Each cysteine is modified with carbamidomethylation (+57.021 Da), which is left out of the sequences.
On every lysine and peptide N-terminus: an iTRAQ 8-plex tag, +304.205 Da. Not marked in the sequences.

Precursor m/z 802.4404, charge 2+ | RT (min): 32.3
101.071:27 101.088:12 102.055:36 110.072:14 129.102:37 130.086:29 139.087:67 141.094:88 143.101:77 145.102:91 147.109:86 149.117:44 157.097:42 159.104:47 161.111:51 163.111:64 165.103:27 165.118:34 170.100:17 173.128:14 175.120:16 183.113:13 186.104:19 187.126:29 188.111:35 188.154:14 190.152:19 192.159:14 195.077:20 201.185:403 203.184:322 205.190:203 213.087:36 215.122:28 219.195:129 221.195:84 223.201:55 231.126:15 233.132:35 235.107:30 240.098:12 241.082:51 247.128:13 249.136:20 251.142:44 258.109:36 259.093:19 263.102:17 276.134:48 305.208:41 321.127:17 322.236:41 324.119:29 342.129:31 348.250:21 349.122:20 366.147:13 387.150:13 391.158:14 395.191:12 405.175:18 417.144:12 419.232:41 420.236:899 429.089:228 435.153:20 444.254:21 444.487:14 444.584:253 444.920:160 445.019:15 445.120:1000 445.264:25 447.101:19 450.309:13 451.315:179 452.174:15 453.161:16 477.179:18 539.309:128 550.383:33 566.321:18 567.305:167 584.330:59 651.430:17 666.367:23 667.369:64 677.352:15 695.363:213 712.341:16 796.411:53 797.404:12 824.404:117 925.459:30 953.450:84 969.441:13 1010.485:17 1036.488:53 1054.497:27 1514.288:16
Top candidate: DFQEETVK
Match confidence: near certain
PTMs: only the fixed ones; Molecular formula: C57[13C]14H114N16[15N]2O23; Calculated monoisotopic mass: 1602.8715 Da; Intensity explained: 31%; Backbone bonds with an ion: 7 of 7; Order not shown by the fragments: none
Identified fragments: 451.315 = y1; 550.383 = y2; 651.430 = y3; 420.236 = b1; 567.305 = b2; 695.363 = b3; 824.404 = b4; 953.450 = b5; 1054.497 = b6; 677.352 = b3-H2O; 1036.488 = b6-H2O; 539.309 = a2; 667.369 = a3; 796.411 = a4; 925.459 = a5; 387.150 = QEE internal; 405.175 = FQE internal; 101.071 = Q immonium; 102.055 = E immonium; 305.208 = intact tag; 797.404 = a4 13C

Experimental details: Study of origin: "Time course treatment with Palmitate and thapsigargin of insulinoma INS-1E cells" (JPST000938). The sample derives from Rattus rattus. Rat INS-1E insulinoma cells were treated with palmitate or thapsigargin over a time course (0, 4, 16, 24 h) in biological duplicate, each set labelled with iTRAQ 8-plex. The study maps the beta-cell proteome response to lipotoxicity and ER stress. Sample details: material: INS-1E insulinoma cells; strain: INS-1E. Protein cleavage by trypsin. Which instrument and fragmentation? LTQ Orbitrap Velos and HCD.